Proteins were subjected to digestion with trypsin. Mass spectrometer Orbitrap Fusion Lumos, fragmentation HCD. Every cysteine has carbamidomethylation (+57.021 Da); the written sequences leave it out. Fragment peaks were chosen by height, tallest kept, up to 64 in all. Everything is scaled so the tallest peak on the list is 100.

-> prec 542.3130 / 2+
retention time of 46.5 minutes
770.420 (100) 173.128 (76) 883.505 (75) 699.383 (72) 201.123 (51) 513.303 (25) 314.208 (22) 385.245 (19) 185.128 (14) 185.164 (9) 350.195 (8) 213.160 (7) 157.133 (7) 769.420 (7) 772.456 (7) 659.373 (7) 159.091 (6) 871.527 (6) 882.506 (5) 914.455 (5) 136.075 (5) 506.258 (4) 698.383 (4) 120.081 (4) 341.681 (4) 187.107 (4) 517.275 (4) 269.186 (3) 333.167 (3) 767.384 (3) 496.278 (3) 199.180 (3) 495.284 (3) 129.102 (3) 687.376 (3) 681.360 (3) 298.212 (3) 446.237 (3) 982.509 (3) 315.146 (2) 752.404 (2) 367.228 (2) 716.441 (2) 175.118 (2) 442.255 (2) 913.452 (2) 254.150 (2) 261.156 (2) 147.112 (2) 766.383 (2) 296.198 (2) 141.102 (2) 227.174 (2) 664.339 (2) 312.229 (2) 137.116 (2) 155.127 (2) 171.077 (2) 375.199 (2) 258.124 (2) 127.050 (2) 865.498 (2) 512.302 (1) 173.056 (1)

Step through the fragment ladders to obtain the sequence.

The uncharged mass of the precursor at m/z 542.3130 (2+) is 1082.611 Da.

We read the y series from the C-terminus, starting from water plus a proton (19.018):
y1 185.128: +166.110 = R(+10.01)
y2 298.212: +113.084 = L/I
y4 513.303: +215.091 = maybe N + T, or Q + S; order not shown
y6 770.420: +257.117 = maybe A + W, or E + Q; order not shown
y7 883.505: +113.085 = L/I
Taking the last y ion from MH+ leaves 200.11 = maybe L/I + S, or T + V; order not shown

b series from the N-terminal end, starting value H+ (1.007):
b2 201.123: +200.116 = maybe L/I + S, or T + V; order not shown
b3 314.208: +113.085 = L/I
b4 385.245: +71.037 = A
b6 699.383: +314.138 = maybe Q + W; order not shown
From: last b ion; to: whole peptide (MH+ - H2O); difference: 366.23 = a stretch that the mass alone does not identify

Given the precursor mass, the b ion at 385.245 and the y ion at 513.303 break bonds that are 186.08 apart: W
Given the precursor mass, the b ion at 699.383 and the y ion at 513.303 break bonds that are 128.06 apart: Q
Given the precursor mass, the b ion at 699.383 and the y ion at 298.212 break bonds that are 87.03 apart: S

The steps fix <200.116>LAWQSLR(+10.01), where a mass stands for residues that they leave open. L = Leu or Ile.

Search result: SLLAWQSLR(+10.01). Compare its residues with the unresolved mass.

SL weighs 200.116, for the gap of 200.116.
Whole peptide: calculated 1082.611 Da, measured 1082.611.

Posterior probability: 99%
Labelled peaks:
770.420	y6
173.128	a2
883.505	y7
699.383	b6
201.123	b2
513.303	y4
314.208	b3
385.245	b4
185.128	y1
350.195	y5++
159.091	immonium W
341.681	y5-NH3++
496.278	y4-NH3
199.180	internal-LL-CO
298.212	y2
315.146	internal-WQ
752.404	y6-H2O
442.255	y7++
296.198	b3-H2O
227.174	internal-LL
258.124	internal-AW
865.498	y7-H2O